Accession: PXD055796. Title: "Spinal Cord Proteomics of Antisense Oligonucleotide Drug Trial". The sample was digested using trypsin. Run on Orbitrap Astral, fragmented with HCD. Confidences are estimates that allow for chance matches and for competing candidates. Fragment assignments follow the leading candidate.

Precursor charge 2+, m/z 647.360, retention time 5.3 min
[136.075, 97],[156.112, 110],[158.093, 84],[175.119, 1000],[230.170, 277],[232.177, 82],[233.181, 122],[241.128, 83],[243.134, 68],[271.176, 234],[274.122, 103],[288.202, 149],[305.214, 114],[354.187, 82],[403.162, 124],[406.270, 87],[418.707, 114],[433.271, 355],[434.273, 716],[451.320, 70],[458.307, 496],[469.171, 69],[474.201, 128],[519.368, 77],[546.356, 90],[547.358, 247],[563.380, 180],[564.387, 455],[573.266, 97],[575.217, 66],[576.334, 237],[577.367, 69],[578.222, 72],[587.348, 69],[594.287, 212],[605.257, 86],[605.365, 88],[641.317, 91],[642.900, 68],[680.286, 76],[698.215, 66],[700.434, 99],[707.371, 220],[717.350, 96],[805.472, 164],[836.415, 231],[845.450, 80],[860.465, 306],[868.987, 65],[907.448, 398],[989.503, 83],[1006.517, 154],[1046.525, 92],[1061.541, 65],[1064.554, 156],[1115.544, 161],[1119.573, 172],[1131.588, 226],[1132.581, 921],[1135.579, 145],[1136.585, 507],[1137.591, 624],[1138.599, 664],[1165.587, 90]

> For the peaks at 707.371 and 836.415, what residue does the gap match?
gap=129.044; residue=glutamate (E); residue mass=129.043

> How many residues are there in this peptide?
Residues: 8.

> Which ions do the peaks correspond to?
175.119 (y1 +R) | 288.202 (y2 +I) | 458.307 (y4 +AV) | 587.348 (y5 +E) | 700.434 (y6 +I) | 860.465 (y7 +C[+57.0215]) | 594.287 (b2 +[+304.2071]-EC[+57.0215]) | 707.371 (b3 +I) | 836.415 (b4 +E) | 907.448 (b5 +A) | 1006.517 (b6 +V) | 158.093 (y1-NH3) | 271.176 (y2-NH3) | 403.162 (internal-C[+57.0215]IE) | 474.201 (internal-C[+57.0215]IEA) | 305.214 (cleaved tag)

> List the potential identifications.
[+304.2071]-EC[+57.0215]IEAVIR (prob. 99%)

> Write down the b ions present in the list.
b2, b3, b4, b5 and b6.

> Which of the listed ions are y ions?
y1, y2, y4, y5, y6 and y7.

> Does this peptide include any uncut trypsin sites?
Zero missed sites.